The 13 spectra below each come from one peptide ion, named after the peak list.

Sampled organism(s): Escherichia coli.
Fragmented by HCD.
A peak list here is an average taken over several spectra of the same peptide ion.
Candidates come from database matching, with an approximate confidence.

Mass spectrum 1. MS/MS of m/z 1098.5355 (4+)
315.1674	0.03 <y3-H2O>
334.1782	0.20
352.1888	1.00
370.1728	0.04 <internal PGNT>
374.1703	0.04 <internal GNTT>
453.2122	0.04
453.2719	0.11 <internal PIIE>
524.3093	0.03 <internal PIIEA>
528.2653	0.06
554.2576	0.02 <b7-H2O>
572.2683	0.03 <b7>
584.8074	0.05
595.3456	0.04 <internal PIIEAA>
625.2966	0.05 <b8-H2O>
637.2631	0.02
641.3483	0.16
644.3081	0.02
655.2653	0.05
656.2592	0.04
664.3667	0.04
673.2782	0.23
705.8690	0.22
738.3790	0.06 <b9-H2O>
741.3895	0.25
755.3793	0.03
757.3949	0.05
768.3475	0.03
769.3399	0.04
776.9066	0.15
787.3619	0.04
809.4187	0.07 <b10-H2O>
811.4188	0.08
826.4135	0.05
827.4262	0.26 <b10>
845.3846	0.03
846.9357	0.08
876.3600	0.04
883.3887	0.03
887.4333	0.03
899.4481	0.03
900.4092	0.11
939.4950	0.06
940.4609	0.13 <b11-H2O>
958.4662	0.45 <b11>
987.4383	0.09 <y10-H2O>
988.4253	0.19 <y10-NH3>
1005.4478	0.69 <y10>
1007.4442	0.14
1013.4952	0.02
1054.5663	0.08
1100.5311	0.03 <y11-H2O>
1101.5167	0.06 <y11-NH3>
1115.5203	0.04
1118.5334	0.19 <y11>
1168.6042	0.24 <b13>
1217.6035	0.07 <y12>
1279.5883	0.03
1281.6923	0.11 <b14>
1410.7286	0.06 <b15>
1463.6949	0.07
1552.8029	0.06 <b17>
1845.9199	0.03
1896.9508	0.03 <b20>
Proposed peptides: {"LGEGSGAALAMPIIEAAC[+57.0215]AIYNNMGELAASNIVLPGNTTSDLNS": "very likely, 90%"}

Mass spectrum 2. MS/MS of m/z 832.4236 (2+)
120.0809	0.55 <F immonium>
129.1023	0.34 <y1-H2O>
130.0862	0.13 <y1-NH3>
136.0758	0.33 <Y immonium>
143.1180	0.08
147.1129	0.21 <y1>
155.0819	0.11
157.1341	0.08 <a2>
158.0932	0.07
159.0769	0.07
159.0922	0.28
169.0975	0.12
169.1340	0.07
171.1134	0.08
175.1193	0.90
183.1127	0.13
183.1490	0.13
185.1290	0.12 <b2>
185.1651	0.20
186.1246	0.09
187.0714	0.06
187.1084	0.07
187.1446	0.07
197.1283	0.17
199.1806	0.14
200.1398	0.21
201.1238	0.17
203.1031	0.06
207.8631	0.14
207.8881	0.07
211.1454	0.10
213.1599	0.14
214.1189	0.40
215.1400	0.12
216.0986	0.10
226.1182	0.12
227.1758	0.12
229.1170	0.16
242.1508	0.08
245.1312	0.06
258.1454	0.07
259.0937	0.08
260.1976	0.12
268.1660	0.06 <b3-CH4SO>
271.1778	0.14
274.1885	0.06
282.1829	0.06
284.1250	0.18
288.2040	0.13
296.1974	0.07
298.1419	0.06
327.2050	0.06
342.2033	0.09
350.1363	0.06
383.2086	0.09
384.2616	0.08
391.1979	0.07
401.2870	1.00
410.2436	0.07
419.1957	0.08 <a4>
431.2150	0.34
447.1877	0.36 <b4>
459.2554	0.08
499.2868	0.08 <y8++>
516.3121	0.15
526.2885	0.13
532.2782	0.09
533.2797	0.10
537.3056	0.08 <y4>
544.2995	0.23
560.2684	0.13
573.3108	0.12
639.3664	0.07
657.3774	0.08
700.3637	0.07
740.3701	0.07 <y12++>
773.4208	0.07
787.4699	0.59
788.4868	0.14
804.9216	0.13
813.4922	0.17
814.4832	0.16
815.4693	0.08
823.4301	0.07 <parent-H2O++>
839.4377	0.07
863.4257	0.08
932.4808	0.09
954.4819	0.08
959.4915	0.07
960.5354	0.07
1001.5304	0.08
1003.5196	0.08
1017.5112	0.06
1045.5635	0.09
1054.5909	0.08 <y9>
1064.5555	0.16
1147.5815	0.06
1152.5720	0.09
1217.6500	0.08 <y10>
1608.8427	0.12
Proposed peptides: {"LAM[+15.9949]DYGFTVLNLYK": "very likely, 90%"}

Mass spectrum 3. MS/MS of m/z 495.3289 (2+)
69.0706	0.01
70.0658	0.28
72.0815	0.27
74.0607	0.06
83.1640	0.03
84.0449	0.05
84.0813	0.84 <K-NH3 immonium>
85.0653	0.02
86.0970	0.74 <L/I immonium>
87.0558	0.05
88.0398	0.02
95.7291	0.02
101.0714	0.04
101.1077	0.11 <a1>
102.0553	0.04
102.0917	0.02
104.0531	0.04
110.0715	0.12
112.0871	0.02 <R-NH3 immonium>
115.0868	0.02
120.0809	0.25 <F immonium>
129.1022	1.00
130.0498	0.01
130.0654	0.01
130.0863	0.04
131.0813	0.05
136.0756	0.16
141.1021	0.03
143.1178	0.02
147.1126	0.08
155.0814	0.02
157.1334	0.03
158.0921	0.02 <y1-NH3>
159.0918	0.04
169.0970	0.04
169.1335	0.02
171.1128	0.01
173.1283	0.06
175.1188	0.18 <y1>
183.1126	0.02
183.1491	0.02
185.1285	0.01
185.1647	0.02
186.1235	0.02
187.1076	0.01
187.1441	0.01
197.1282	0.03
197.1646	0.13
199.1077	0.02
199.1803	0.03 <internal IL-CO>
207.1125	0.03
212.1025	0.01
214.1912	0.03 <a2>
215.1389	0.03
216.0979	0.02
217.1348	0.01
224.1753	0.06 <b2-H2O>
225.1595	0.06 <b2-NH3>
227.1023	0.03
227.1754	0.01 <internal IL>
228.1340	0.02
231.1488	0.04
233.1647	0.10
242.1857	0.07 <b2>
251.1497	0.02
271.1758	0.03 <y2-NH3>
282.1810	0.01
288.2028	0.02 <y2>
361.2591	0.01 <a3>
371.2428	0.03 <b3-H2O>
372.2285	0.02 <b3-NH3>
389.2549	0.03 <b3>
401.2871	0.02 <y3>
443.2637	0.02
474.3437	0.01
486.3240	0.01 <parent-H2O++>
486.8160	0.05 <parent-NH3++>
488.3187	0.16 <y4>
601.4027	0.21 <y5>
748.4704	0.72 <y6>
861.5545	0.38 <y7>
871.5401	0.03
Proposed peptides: {"KLFLSILR": "near certain, 99%"}

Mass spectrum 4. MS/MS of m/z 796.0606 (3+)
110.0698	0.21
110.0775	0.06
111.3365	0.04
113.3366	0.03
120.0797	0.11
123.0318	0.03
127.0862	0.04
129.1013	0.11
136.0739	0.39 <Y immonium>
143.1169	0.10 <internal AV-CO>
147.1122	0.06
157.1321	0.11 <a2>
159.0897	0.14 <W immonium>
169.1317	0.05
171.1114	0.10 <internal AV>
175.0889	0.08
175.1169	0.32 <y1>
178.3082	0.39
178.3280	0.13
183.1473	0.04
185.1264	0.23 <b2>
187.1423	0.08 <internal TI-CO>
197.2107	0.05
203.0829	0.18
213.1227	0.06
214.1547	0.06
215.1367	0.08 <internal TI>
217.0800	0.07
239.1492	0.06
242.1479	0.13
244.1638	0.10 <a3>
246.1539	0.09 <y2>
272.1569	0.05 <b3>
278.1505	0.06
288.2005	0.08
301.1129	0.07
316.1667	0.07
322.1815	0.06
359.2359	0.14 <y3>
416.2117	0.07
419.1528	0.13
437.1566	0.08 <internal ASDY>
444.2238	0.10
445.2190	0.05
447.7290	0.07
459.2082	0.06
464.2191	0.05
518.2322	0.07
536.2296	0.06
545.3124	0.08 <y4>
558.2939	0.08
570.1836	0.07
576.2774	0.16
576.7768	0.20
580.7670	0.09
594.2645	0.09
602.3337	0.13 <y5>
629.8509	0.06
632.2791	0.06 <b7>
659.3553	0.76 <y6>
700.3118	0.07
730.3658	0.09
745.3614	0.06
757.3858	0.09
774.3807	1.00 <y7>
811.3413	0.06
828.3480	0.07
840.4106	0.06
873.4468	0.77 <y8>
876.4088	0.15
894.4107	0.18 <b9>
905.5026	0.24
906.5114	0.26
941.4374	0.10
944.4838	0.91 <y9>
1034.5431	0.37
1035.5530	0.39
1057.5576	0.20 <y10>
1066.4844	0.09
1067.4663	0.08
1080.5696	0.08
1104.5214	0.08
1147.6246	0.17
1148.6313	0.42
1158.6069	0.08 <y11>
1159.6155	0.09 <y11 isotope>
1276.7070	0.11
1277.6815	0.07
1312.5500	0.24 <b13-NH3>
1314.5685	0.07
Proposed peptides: {"LASSASDYVNGYTIAVDGGWLAR": "near certain, 99%"}

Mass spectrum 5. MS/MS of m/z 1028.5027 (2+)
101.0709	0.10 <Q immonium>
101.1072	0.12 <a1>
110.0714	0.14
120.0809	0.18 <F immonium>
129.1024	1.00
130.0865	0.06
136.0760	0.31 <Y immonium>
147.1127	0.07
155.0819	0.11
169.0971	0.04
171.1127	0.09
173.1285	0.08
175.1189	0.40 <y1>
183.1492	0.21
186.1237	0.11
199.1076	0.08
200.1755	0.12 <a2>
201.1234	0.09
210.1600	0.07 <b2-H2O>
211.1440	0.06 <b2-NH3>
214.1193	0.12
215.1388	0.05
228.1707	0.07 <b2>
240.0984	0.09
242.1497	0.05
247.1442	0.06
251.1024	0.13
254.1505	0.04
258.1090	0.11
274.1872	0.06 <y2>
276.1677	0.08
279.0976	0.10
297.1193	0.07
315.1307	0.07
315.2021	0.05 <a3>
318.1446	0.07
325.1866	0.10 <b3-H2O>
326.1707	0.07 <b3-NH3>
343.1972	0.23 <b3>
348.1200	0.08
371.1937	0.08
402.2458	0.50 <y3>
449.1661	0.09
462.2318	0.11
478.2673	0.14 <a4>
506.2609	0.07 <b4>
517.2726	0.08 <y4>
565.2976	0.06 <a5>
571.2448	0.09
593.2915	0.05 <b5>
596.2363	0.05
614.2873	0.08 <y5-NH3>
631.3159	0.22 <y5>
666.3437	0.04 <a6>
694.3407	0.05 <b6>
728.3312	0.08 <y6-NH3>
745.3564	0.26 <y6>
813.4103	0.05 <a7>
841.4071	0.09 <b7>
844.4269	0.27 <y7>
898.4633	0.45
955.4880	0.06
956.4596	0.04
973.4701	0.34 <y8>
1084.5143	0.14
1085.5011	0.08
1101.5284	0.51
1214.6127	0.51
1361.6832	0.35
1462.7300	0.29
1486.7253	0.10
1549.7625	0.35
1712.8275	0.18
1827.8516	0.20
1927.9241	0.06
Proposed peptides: {"KVDYSTFLQ[+0.9840]EVNNDQVR": "near certain, 98%"}

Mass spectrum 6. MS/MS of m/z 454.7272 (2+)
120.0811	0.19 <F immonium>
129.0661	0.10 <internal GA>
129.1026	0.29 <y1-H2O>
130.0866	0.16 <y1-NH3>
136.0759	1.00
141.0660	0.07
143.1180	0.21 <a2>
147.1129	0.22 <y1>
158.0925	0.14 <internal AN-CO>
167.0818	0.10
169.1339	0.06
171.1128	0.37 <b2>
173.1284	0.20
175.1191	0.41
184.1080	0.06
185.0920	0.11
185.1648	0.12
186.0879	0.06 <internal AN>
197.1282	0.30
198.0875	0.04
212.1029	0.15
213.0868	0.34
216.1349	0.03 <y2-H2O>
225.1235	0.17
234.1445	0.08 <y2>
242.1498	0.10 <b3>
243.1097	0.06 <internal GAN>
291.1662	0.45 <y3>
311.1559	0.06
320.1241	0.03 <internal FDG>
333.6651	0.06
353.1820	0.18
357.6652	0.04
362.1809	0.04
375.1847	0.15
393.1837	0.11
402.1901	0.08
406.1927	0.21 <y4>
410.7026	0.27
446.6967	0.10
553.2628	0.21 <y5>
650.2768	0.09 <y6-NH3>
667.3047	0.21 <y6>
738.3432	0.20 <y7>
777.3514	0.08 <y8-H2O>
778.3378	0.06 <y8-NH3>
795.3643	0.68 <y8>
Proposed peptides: {"LGANFDGSK": "near certain, 99%"}

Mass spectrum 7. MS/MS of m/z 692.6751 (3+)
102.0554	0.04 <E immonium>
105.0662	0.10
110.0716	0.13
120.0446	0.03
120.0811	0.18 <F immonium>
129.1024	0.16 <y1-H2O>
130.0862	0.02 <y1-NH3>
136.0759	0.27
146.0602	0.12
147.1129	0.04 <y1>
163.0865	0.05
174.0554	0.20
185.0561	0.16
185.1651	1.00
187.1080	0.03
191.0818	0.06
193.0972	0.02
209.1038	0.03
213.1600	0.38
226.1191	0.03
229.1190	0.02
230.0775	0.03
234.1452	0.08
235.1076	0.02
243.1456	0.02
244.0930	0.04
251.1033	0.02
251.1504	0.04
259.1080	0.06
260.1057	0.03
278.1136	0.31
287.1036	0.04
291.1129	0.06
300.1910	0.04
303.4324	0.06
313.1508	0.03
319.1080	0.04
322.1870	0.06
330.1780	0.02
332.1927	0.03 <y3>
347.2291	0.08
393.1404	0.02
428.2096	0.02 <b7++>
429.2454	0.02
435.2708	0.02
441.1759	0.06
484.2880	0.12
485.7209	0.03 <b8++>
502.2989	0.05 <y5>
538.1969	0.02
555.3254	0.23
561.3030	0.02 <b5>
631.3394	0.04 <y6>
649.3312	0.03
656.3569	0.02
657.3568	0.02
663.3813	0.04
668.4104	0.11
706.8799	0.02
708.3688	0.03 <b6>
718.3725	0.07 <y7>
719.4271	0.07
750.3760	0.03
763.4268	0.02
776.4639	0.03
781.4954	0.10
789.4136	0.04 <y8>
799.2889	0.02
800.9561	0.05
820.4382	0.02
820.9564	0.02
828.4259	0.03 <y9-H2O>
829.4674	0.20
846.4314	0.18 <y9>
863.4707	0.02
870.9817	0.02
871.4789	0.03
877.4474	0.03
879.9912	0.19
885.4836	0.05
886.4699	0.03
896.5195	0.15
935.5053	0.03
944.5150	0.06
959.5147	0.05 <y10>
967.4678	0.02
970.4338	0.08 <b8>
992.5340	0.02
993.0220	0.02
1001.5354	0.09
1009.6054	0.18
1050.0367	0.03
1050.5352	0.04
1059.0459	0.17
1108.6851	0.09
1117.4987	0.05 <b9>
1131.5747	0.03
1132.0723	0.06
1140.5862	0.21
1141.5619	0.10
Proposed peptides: {"KVADFFM[+15.9949]DFLGASEGLNAK": "very likely, 90%"}

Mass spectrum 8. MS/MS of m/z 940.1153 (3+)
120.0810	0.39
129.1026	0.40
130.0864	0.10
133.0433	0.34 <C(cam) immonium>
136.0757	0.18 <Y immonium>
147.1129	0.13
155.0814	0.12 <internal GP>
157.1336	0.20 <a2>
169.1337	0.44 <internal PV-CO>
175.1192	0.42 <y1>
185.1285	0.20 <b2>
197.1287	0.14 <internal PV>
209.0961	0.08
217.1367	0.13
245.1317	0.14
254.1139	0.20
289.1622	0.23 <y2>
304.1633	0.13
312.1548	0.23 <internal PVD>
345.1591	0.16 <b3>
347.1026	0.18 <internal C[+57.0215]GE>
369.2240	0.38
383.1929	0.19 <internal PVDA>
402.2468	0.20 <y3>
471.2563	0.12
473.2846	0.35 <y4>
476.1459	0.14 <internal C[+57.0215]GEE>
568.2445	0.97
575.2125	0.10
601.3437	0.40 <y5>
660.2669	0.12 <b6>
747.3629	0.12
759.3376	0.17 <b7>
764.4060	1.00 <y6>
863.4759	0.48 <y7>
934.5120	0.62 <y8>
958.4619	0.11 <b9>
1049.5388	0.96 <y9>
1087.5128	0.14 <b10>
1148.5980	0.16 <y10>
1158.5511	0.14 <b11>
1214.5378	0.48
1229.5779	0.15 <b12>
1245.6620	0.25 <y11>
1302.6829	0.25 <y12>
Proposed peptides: {"LAC[+57.0215]GEEVKAEAAN[+0.9840]GN[+0.9840]GPVDAVYQAINR": "near certain, 99%"}

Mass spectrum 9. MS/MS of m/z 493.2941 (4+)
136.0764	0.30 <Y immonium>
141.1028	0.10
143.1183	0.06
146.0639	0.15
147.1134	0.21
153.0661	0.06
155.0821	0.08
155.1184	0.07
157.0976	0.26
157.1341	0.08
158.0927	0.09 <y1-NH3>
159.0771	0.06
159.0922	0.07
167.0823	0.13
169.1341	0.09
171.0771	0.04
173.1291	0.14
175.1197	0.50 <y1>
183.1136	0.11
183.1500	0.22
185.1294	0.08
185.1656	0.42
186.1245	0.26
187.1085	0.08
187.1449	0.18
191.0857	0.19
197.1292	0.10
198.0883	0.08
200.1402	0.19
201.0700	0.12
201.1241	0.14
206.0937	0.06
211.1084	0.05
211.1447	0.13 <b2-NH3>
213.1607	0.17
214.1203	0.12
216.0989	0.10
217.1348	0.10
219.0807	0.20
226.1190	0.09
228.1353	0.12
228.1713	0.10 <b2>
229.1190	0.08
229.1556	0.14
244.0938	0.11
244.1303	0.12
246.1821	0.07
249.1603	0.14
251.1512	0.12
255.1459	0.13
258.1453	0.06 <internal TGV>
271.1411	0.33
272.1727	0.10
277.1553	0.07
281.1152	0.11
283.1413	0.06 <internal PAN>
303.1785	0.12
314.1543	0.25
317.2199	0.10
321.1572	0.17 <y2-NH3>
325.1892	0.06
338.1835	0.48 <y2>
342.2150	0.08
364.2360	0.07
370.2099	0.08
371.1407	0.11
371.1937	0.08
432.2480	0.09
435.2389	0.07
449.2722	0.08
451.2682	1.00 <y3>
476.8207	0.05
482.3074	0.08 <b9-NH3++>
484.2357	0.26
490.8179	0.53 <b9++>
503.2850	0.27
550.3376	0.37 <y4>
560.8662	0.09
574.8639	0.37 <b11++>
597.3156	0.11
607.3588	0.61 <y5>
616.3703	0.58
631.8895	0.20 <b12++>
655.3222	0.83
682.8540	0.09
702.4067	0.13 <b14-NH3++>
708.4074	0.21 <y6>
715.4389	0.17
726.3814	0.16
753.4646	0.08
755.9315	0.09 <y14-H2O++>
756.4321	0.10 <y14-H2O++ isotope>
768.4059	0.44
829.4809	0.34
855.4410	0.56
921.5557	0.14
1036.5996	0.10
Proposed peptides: {"KVTLTLRPAPANTGVIYR": "near certain, 99%"}

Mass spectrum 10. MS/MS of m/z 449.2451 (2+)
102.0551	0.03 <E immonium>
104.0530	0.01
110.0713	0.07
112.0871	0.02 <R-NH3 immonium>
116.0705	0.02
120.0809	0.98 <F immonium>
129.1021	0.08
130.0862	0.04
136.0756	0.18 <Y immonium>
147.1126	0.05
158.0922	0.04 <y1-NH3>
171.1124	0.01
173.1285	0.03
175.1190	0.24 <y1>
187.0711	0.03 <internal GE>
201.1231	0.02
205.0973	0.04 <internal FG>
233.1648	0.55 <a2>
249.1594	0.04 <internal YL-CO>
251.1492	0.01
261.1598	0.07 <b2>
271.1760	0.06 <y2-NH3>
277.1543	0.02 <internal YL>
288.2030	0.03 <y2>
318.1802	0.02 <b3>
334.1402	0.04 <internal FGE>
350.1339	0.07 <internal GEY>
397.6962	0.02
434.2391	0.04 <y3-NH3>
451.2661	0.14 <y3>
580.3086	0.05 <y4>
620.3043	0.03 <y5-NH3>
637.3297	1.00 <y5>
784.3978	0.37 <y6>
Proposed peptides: {"LFGEYLR": "near certain, 99%"}

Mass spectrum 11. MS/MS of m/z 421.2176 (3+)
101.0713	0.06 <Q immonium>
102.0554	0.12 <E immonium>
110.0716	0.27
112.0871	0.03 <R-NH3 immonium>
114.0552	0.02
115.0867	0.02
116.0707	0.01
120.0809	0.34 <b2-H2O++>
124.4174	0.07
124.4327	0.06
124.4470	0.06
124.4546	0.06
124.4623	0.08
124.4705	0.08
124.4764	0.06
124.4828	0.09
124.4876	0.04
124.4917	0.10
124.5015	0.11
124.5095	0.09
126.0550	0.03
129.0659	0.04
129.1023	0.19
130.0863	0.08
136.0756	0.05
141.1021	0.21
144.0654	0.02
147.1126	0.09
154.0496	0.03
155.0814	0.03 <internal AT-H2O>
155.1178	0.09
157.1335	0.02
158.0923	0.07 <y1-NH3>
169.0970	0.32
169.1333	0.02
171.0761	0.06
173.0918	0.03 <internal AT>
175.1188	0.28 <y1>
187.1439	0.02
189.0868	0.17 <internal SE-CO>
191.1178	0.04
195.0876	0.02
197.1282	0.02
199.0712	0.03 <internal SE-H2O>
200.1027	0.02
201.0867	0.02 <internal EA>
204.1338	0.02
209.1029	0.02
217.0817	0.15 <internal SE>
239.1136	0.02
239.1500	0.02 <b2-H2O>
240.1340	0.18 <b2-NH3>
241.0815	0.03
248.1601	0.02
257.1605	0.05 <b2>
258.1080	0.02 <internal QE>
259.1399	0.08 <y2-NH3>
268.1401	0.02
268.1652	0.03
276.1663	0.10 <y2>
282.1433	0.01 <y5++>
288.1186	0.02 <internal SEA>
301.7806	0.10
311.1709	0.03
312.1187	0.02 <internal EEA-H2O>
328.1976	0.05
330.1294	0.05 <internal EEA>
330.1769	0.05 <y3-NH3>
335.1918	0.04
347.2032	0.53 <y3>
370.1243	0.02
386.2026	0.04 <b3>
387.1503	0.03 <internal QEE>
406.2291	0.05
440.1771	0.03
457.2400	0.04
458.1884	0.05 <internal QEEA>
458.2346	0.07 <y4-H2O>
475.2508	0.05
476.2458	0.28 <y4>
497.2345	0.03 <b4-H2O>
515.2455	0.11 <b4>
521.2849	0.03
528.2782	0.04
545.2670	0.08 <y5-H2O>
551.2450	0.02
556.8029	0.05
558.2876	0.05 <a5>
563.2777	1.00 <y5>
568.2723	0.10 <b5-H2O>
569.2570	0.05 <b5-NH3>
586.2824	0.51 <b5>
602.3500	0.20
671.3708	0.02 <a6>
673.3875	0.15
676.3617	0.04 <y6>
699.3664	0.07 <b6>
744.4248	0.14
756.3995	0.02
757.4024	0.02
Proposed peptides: {"KQEEAISEATR": "near certain, 99%"}

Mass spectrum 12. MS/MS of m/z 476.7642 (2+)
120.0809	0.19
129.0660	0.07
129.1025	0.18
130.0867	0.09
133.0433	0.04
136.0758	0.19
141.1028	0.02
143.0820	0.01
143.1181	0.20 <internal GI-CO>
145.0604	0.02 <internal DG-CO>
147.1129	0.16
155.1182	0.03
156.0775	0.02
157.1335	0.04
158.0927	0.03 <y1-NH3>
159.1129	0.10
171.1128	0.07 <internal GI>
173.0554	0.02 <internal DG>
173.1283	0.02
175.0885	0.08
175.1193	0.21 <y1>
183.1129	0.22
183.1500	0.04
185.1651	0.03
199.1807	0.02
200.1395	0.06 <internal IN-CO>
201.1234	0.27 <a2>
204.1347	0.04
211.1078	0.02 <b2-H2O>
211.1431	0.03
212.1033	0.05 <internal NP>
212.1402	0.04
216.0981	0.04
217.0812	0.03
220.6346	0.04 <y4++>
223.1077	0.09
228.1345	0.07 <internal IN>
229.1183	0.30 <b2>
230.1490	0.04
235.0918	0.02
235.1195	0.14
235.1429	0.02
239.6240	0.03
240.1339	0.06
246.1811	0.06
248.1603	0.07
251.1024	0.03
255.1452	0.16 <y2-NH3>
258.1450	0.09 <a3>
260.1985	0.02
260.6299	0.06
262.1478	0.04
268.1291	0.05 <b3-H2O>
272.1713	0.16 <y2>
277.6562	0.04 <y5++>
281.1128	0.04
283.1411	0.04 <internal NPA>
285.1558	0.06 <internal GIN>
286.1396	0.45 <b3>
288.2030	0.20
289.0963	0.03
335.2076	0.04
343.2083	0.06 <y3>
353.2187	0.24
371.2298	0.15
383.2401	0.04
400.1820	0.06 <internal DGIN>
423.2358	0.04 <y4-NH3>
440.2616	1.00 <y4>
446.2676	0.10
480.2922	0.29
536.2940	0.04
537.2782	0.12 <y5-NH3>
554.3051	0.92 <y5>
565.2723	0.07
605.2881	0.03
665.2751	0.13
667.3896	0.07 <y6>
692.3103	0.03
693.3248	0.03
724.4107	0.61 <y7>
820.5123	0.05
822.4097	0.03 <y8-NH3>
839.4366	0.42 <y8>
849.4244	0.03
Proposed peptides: {"LDGINPAPR": "near certain, 99%"}

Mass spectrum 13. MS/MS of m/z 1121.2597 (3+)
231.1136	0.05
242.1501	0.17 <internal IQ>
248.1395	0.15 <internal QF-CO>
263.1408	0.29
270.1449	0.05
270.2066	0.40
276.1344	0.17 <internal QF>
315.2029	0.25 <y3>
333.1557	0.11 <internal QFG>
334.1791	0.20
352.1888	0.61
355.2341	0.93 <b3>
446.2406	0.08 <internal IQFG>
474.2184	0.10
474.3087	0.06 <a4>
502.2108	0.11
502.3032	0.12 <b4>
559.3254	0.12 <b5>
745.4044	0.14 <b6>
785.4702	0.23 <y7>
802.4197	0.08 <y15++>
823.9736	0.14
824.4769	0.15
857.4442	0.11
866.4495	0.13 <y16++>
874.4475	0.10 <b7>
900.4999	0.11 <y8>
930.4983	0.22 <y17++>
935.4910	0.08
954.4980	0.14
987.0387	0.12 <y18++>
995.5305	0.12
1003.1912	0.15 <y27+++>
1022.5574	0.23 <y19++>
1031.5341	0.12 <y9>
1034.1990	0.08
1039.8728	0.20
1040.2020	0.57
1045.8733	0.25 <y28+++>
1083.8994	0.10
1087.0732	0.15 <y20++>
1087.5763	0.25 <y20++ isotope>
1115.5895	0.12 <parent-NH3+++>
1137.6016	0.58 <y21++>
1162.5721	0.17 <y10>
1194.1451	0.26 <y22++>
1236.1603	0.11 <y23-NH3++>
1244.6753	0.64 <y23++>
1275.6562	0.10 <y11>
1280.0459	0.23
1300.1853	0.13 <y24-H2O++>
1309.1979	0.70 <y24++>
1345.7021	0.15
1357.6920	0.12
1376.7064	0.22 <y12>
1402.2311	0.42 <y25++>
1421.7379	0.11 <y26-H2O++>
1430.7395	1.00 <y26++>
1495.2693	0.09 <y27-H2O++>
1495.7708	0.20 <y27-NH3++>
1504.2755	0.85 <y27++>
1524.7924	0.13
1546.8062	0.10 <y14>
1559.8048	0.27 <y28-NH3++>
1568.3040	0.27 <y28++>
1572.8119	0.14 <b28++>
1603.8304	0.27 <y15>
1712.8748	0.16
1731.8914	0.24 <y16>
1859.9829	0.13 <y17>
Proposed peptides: {"LIQFGWETITEALKQGGITLMMDRLSNPAK": "near certain, 99%"}